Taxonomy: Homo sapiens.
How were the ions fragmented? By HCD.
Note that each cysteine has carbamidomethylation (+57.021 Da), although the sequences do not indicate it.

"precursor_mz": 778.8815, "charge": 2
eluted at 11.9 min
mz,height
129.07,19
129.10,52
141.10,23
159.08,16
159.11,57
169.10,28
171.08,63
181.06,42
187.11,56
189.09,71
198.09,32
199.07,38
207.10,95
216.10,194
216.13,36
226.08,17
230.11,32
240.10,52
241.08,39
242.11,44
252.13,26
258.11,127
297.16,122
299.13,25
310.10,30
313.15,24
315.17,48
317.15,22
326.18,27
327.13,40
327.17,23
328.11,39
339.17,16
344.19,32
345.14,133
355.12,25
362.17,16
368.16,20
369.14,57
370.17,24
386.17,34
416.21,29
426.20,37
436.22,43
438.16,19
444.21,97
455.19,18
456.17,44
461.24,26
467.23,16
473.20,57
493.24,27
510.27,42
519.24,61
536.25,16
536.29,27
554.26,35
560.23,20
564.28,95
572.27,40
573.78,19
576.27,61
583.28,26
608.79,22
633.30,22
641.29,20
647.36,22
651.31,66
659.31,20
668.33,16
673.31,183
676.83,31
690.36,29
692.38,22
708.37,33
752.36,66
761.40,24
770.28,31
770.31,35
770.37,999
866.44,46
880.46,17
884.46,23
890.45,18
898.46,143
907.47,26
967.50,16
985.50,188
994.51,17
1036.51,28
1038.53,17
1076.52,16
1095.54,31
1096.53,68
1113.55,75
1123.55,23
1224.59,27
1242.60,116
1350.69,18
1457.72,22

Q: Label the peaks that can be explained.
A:
- 129.07: int GA
- 159.08: int AS
- 159.11: a2
- 169.10: b2-H2O
- 187.11: b2
- 189.09: y2-H2O
- 198.09: int SQ-H2O
- 207.10: y2
- 216.10: int SQ
- 216.13: int SK
- 230.11: int QE-CO
- 240.10: int QE-H2O
- 242.11: int GPS
- 252.13: int PPG
- 258.11: int QE
- 297.16: b3-H2O
- 299.13: int GPSG
- 313.15: int PSGA
- 315.17: b3
- 317.15: y4-H2O
- 326.18: int QSK-H2O
- 327.13: int SQE-H2O
- 339.17: int PGPS
- 344.19: int QSK
- 345.14: int SQE
- 368.16: int QEQ-H2O
- 386.17: int QEQ
- 416.21: a4
- 426.20: b4-H2O
- 436.22: int PPGPS
- 444.21: b4
- 467.23: int PGPSGA
- 473.20: int SQEQ
- 493.24: int PPGPSG
- 519.24: y6
- 554.26: b5-H2O
- 572.27: b5
- 576.27: y7
- 641.29: b6-H2O
- 673.31: y8
- 676.83: y14-H2O++
- 752.36: y9-H2O
- 770.37: y9
- 866.44: b8-H2O
- 880.46: y10-H2O
- 898.46: y10
- 985.50: y11
- 1095.54: y12-H2O
- 1096.53: y12-NH3
- 1113.55: y12
- 1224.59: y13-H2O
- 1242.60: y13

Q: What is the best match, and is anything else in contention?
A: VSQEQSKPPGPSGAST
How sure: confident, 99%
Could also be: none close

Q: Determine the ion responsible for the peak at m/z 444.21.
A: Ion: b4. m/z: 444.21. Corresponds to the first 4 residues (VSQE), charge 1+.